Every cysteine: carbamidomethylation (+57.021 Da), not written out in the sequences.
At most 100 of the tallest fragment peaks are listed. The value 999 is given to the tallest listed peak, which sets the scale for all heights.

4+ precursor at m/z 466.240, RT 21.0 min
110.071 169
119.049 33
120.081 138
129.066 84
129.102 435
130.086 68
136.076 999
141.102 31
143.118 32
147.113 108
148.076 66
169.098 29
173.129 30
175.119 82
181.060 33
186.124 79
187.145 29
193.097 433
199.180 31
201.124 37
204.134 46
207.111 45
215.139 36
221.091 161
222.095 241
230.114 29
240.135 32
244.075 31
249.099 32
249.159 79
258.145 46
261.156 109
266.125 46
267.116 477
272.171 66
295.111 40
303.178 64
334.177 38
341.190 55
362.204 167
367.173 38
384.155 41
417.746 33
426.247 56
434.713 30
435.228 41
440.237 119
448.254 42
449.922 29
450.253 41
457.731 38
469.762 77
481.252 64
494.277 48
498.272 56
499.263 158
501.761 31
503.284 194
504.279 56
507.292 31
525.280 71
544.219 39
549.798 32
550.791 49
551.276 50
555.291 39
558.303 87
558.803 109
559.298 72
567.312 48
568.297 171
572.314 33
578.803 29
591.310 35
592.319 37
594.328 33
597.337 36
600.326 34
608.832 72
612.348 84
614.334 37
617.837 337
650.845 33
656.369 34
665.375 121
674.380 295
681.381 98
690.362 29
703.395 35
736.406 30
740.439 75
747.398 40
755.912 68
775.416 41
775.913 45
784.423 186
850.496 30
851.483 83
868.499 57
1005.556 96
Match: MYGYLTQHQKIHTGGK, 0.99
PTMs: none; Calculated monoisotopic mass: 1860.9305 Da; Neutral mass: 1860.931 Da; Residues the ladder does not order: M1-Y2
What each peak is:
Y immonium	136.08
a2	267.12
y1-H2O	129.10
internal-YG-CO	193.10
y11++	617.84
y12++	674.38
y9++	503.28
y14++	784.42
H immonium	110.07
y4	362.20
internal-YG	221.09
y5	499.26
y12-H2O++	665.38
y3	261.16
y10-NH3++	558.80
y1	147.11
y9	1005.56
y10-H2O++	558.30
y6	612.35
y2-H2O	186.12
y7	740.44
y11-H2O++	608.83
y1-NH3	130.09
y13++	755.91
y5-H2O	481.25
y8	868.50
y13+++	504.28
y9-H2O++	494.28
y10++	567.31
internal-QH	266.13
y2	204.13
y14-NH3++	775.91
internal-YGY	384.16
y12+++ iso1	450.25
y14-H2O++	775.42
y13-NH3++	747.40
b2	295.11
internal-TQH	367.17
internal-GYL	334.18
internal-LT	215.14
y8-H2O	850.50
internal-LT-CO	187.15
internal-TQ	230.11
y12+++	449.92
Likely interfering peptide: ECGKSFSQSGLIQHQR, 4+, precursor 466.23. Ions: y1 175.12, y2 303.18, y3 440.24, y4 568.30, y5 681.38, y7 851.48

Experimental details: The sample: run type: standard. These are HCD spectra. Origin: chemical peptide synthesis.